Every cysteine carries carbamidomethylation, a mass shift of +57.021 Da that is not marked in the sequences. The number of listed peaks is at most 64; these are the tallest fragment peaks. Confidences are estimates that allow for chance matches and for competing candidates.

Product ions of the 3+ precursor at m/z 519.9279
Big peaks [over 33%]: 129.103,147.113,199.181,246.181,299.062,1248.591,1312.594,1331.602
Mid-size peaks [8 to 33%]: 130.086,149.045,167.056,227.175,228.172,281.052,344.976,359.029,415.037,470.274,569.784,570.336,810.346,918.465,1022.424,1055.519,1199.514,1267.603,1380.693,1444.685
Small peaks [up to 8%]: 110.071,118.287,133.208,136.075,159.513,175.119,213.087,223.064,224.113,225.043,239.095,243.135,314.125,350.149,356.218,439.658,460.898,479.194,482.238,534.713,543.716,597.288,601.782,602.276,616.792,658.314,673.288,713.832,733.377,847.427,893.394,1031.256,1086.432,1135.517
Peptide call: LLEM[+15.9949]HANSREDVK (99%)
PTMs: oxidation on M4
Calculated mass: 1556.7617 Da
Intensity explained: 60%
Bonds covered: 9 of 12
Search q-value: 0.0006
Measured neutral mass: 1556.762 Da
Order not fixed by the main ion series: S8-D11
Assigned peaks: {"147.113": "y1", "246.181": "y2", "733.377": "y6", "847.427": "y7", "918.465": "y8", "1055.519": "y9", "601.782": "y10²⁺", "1331.602": "y11", "1444.685": "y12", "227.175": "b2", "356.218": "b3", "1312.594": "b11", "129.103": "y1-H2O", "130.086": "y1-NH3", "228.172": "y2-H2O", "569.784": "y10-CH4SO²⁺", "1267.603": "y11-CH4SO", "1380.693": "y12-CH4SO", "1248.591": "b11-CH4SO", "199.181": "a2", "243.135": "internal LE", "110.071": "H immonium"}

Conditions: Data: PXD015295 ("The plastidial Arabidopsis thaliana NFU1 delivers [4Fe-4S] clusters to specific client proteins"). Taxonomy: Arabidopsis thaliana. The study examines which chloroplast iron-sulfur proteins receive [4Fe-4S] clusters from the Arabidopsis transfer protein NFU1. Experimental condition: material: seedlings; time: 14 days; extract: anti-GFP co-immunoprecipitate. Peptides were generated by digestion with trypsin. MS used: Q Exactive. Fragment m/z values are singly charged equivalents where a charge could be assigned, and as recorded otherwise.